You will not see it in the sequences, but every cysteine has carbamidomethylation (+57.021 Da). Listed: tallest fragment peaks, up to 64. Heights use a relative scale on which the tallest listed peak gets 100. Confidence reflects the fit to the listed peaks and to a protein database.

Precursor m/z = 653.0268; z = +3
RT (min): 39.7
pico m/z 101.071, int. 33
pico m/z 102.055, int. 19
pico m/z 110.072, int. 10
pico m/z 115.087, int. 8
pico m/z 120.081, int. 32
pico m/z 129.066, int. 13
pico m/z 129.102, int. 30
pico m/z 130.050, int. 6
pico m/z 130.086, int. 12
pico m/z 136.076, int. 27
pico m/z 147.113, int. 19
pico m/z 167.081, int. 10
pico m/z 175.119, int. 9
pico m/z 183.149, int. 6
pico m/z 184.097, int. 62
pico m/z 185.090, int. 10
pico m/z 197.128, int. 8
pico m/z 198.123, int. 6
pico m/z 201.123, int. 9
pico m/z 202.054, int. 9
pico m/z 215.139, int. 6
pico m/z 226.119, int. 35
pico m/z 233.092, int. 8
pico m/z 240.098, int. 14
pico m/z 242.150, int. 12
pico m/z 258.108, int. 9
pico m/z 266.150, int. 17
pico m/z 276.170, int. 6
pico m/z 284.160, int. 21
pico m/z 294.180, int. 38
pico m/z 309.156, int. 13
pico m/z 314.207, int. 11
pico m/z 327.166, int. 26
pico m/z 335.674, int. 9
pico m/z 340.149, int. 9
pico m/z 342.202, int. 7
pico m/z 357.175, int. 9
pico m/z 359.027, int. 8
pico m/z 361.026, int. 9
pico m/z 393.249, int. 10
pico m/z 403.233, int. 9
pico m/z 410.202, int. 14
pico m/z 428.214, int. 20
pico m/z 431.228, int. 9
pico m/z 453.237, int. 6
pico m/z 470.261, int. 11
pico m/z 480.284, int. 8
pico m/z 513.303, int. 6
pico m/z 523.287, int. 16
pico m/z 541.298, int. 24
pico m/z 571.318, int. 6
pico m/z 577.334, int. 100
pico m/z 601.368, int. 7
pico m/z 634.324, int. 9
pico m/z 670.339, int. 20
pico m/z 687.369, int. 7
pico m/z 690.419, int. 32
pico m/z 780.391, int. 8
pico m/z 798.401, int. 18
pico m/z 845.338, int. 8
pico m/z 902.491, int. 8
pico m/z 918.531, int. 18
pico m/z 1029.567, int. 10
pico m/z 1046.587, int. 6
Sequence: PQTTLEQLQK[Succinyl]LPSVFK
Estimated probability: 0.90
Mods: succinylation on K10 | Monoisotopic mass: 1956.0568 Da | Precursor mass error: +0.9 ppm | Matched intensity: 75% | Backbone bonds with an ion: 14 of 15 | Protein's organism: Mus musculus | Neutral mass: 1956.059 Da | Order not shown by the fragments: P1-Q2
Labelled peaks: 147.113 -> y1 +K, 294.180 -> y2 +F, 393.249 -> y3 +V, 197.128 -> y3^2+, 480.284 -> y4 +S, 577.334 -> y5 +P, 690.419 -> y6 +L, 918.531 -> y7 +K[Succinyl], 1046.587 -> y8 +Q, 226.119 -> b2 +PQ, 327.166 -> b3 +T, 428.214 -> b4 +T, 541.298 -> b5 +L, 670.339 -> b6 +E, 798.401 -> b7 +Q, 634.324 -> b10^2+ +LQK[Succinyl], 129.102 -> y1-H2O, 130.086 -> y1-NH3, 276.170 -> y2-H2O, 1029.567 -> y8-NH3, 309.156 -> b3-H2O, 410.202 -> b4-H2O, 523.287 -> b5-H2O, 780.391 -> b7-H2O, 198.123 -> a2, 513.303 -> a5, 167.081 -> PS-H2O internal, 185.090 -> PS internal, 215.139 -> TL internal, 240.098 -> EQ-H2O internal, 242.150 -> QL internal, 258.108 -> EQ internal, 266.150 -> PSV-H2O internal, 284.160 -> PSV internal, 314.207 -> K[Succinyl]L-CO internal, 342.202 -> K[Succinyl]L internal, 357.175 -> QK[Succinyl] internal, 431.228 -> PSVF internal, 470.261 -> LQK[Succinyl] internal, 101.071 -> immonium Q, 102.055 -> immonium E, 120.081 -> immonium F

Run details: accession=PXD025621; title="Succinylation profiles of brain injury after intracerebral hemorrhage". Species sampled: Mus musculus. Sample details: strain: C57BL/6; material: brain tissue; treatment: sham (saline injection); time: 3 days after surgery; extract: succinyllysine-enriched peptides. Enzymatic digestion was performed using trypsin. MS2 spectra: HCD, acquired on Q Exactive HF.